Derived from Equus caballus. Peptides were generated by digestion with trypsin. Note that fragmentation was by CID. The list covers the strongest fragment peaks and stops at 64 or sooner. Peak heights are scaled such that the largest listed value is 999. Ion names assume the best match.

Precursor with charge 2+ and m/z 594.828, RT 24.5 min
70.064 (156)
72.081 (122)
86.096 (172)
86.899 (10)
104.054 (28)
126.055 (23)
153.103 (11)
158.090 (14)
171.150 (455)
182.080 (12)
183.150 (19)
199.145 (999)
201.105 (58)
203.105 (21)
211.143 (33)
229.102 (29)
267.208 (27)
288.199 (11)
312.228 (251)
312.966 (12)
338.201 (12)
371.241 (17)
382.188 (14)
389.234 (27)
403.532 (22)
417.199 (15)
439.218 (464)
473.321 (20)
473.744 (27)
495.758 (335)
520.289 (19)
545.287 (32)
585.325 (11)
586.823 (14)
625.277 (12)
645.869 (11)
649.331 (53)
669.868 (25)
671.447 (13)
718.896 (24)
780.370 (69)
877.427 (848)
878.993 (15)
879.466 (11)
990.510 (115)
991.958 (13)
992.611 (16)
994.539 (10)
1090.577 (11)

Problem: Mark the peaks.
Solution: y2 (288.199), y4 (520.289), y5 (649.331), y6 (780.370), y7 (877.427), y7++ (439.218), y8 (990.510), y8++ (495.758), y9++ (545.287), b2 (199.145), b3 (312.228), y1-NH3 (158.090), y3-H2O (371.241), a2 (171.150), internal LP-CO (183.150), internal PM-CO (201.105), internal LP (211.143), internal PM (229.102), imm(P) (70.064), imm(V) (72.081), imm(L/I) (86.096), imm(M) (104.054)

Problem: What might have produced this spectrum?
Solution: VVLPMEMTIR (confidence 99%)

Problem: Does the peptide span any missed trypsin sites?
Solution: No missed cleavages.